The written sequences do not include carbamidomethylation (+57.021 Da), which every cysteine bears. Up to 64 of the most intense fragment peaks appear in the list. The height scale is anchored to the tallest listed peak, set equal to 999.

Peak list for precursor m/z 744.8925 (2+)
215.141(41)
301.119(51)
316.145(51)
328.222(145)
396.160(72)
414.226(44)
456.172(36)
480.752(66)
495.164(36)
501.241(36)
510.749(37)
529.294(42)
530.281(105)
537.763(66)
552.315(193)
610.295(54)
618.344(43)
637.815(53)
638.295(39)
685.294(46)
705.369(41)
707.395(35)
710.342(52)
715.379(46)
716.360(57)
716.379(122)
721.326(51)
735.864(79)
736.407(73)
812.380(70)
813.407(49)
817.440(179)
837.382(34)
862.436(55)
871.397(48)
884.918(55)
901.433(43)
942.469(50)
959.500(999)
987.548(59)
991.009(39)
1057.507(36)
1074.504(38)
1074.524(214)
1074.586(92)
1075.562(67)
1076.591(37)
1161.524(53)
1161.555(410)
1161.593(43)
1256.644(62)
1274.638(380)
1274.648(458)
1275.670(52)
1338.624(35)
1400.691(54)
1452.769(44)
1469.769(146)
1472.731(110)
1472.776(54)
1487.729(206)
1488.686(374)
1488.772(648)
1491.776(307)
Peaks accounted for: y4 at 552.315; y5 +Y at 715.379; y6 +F at 862.436; y7 +P at 959.500; y8 +D at 1074.524; y8^2 at 537.763; y9 +S at 1161.555; y10 +L at 1274.638; y10^2 at 637.815; b2 +TI at 215.141; b3 +L at 328.222; b5 +SD at 530.281; y7-17 at 942.469; y8-17 at 1057.507; y10-18 at 1256.644; precursor at 1488.772; internal PFYNY at 685.294
Peptide: TILSDPFYNYKK (prob. 99%)
Chemical formula: C71H105N15O20
Theoretical neutral mass: 1487.7660 Da
Matched intensity: 48%
Cleavages seen: 7 of 11
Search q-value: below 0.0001
Measured neutral mass: 1487.770 Da
Order not fixed by the main ion series: T1-I2, N9-K12

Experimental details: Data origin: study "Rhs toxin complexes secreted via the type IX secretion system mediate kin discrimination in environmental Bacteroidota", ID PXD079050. The sample originates from Chryseobacterium nematophagum. Peptides were generated by digestion with trypsin. MS instrument: timsTOF HT.